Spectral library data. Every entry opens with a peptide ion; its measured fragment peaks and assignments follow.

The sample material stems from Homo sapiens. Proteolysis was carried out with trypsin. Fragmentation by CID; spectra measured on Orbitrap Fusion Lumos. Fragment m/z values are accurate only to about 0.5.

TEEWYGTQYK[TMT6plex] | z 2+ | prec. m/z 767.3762
231.12,0.03 [b2];
316.21,0.03;
360.17,0.12 [b3];
376.30,0.30 [y1];
433.33,0.04;
479.26,0.02;
494.79,0.04 [y6(2+)];
501.28,0.02;
518.26,0.08 [a4];
528.25,0.03 [b4-H2O];
538.48,0.02;
539.42,0.67 [y2];
544.38,0.04;
546.27,0.21 [b4];
559.40,0.02;
562.24,0.02;
579.03,0.05 [y7-H2O(2+)];
587.90,0.19 [y7(2+)];
601.34,0.02;
619.25,0.02;
634.40,0.05;
643.38,0.06 [y8-H2O(2+)];
650.44,0.01;
652.41,0.17 [y8(2+)];
663.43,0.02;
664.36,0.03;
667.45,0.30 [y3];
673.32,0.04;
681.37,0.09 [a5];
691.37,0.17 [b5-H2O];
709.34,0.35 [b5];
710.24,0.02 [b5+i];
730.35,0.02;
731.46,0.02;
735.52,0.02;
736.58,0.02;
738.45,0.02;
740.60,0.02;
747.35,0.02;
748.38,0.05 [b6-H2O];
749.63,0.15;
750.83,0.04;
758.48,0.29 [p-H2O(2+)];
807.48,0.10 [y5-H2O];
824.68,0.02;
825.58,1.00 [y5];
831.38,0.04;
839.40,0.02;
849.42,0.07 [b7-H2O];
867.48,0.09 [b7];
959.37,0.03;
960.44,0.02;
970.60,0.05 [y6-H2O];
977.51,0.14 [b8-H2O];
978.43,0.03;
988.63,0.67 [y6];
995.47,0.25 [b8];
1101.62,0.02;
1140.54,0.10 [b9-H2O];
1141.54,0.02;
1158.57,0.21 [b9];
1159.53,0.02 [b9+i];
1174.73,0.15 [y7];
1303.70,0.04 [y8]
Conf.: 0.99

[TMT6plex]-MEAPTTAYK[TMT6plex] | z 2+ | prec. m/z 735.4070
230.23,0.13;
333.28,0.07 [a1];
361.25,0.16 [b1];
376.38,0.21 [y1];
448.47,0.04;
462.31,0.12 [a2];
489.49,0.05;
490.32,0.66 [b2];
527.37,0.05;
533.43,0.13 [a3];
539.41,0.20 [y2];
561.35,0.60 [b3];
583.81,0.05;
602.43,0.07;
610.41,0.12 [y3];
641.54,0.09;
656.56,0.04;
658.24,0.07;
669.05,0.04;
671.28,0.11;
682.07,0.04;
684.57,0.04;
691.54,0.04;
694.57,0.05 [y4-NH3];
699.48,0.13;
702.60,0.05;
703.54,0.50;
704.56,0.07;
705.55,0.05;
708.52,0.04;
711.54,0.13 [y4];
712.52,0.04 [y4+i];
713.48,0.23;
714.13,0.15;
714.88,0.23;
717.48,0.16;
718.38,0.06;
719.14,0.04;
720.35,0.19;
721.20,0.07;
723.61,0.21;
724.45,0.07;
726.53,0.26 [p-H2O(2+)];
759.45,0.04 [b5];
793.13,0.04;
812.47,0.07 [y5];
842.54,0.04 [b6-H2O];
860.51,0.08 [b6];
891.56,0.04 [y6-H2O];
909.64,1.00 [y6];
910.62,0.05 [y6+i];
913.55,0.04 [b7-H2O];
931.57,0.13 [b7];
980.68,0.48 [y7];
1091.67,0.05 [y8-H2O];
1094.65,0.16 [b8];
1109.70,0.27 [y8];
1112.60,0.05;
1240.72,0.16;
1311.72,0.22;
1312.74,0.27;
1313.75,0.14;
1314.81,0.15;
1315.77,0.25
Conf.: 0.99